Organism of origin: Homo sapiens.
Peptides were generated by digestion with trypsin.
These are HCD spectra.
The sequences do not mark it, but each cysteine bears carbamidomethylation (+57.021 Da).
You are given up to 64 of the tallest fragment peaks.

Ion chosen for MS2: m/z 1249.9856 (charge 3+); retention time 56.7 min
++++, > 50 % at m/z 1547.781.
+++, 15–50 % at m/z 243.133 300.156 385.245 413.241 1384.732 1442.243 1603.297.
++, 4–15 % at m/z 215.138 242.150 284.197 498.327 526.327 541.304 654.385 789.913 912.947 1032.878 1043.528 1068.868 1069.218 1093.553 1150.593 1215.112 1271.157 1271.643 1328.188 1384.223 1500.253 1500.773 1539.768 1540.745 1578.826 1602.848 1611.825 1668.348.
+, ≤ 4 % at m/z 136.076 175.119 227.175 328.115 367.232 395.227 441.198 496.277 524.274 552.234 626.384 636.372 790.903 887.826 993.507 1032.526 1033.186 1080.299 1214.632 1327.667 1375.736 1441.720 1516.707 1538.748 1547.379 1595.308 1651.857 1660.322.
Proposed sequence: LEGLIQPDDLINQLTFIMDANQTYLVSERLER
Est. probability: 0.90
Modifications: none
Molecular formula: C165H267N43O54S
Mass error: +4.3 ppm
Share of listed intensity explained: 71%
Bond coverage: 13 of 31
Organism: Homo sapiens
Precursor neutral mass: 3746.935 Da
Fragment ions:
- 175.12: y1
- 1578.83: y13
- 789.91: y13++
- 912.95: y15++
- 1093.55: y18++
- 1271.16: y21++
- 1327.67: y22++
- 1384.22: y23++
- 1441.72: y24++
- 1547.78: y26++
- 1611.83: y27++
- 1668.35: y28++
- 243.13: b2
- 300.16: b3
- 413.24: b4
- 526.33: b5
- 654.39: b6
- 1375.74: y11-H2O
- 1538.75: y26-H2O++
- 1603.30: y27-NH3++
- 395.23: b4-H2O
- 636.37: b6-H2O
- 215.14: a2
- 385.25: a4
- 498.33: a5
- 626.38: a6
- 227.18: LI internal
- 242.15: IQ internal
- 284.20: GLI internal
- 328.12: PDD internal
- 441.20: PDDL internal
- 136.08: imm. Y
- 1384.73: y23++ isotope